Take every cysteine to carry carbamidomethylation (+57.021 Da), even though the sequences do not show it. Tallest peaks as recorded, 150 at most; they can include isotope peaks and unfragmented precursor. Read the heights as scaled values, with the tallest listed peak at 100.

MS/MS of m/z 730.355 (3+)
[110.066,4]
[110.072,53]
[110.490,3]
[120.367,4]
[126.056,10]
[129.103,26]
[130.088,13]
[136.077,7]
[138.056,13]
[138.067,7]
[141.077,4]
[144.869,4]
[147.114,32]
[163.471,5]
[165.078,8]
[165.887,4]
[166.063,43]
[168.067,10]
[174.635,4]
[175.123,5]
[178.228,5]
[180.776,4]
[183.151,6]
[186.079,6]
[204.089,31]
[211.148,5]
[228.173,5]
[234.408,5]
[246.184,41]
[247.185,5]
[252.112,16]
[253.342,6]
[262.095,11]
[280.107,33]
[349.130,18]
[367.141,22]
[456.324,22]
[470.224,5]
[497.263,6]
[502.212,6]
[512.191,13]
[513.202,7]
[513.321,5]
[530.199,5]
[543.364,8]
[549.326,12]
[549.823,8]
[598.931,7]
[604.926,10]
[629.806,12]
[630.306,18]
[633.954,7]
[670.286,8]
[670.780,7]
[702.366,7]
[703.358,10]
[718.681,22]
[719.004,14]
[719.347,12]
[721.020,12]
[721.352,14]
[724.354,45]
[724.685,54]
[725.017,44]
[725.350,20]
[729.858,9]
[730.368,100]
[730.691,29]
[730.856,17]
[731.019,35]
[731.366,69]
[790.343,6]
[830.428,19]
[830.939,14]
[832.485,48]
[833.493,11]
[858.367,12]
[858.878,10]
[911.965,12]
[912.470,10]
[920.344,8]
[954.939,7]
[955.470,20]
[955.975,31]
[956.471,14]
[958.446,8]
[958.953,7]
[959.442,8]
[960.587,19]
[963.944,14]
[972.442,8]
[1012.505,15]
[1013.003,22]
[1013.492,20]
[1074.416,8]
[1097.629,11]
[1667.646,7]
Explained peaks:
147.114	y1
246.184	y2
456.324	y4
543.364	y5
832.485	y8
960.587	y9
1097.629	y10
549.326	y10++
830.428	y15++
911.965	y16++
955.470	y17++
1012.505	y18++
166.063	b1
280.107	b2
367.141	b3
530.199	b4
972.442	b17++
129.103	y1-H2O
130.088	y1-NH3
228.173	y2-H2O
262.095	b2-H2O
349.130	b3-H2O
512.191	b4-H2O
1074.416	b9-H2O
670.286	b11-H2O++
858.367	b15-H2O++
138.067	a1
252.112	a2
502.212	a4
724.354	precursor-H2O+++
183.151	int PI-CO
211.148	int PI
110.072	imm H
136.077	imm Y
247.185	y2 iso1
549.823	y10++ iso1
724.685	precursor-H2O+++ iso1
725.017	precursor-H2O+++ iso2
725.350	precursor-H2O+++ iso3
833.493	y8 iso1
912.470	y16++ iso1
955.975	y17++ iso1
956.471	y17++ iso2
1013.003	y18++ iso1
Suggested sequence: (+27.99)-HNSYTCEATHKTSTSPIVK - strong
Stretches of unproven order: T5-T9, T12-T14, P16-I17

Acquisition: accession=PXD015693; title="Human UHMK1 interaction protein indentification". The analysed material came from Homo sapiens. The study asks how the kinase UHMK1 enhances transcriptional stimulation of ATF4 by identifying proteins that bind UHMK1. Flag-tagged UHMK1 was expressed in HEK293T cells, with an empty vector as control, and the immunocomplex was pulled down and analysed by tandem mass spectrometry. Flag-UHMK1 or empty vector transfected into HEK293T; anti-Flag M2 agarose pull-down overnight, washes, elution, SDS-PAGE, gel cut, in-gel digestion; LC-MS/MS on LCQ Classic ion trap. Recorded for this sample: strain: HEK293T; material: cells; extract: anti-Flag M2 immunoprecipitate, SDS-PAGE gel; method: LCQ Classic ion trap MS/MS. Digestion protease: trypsin. Fragmentation technique: HCD.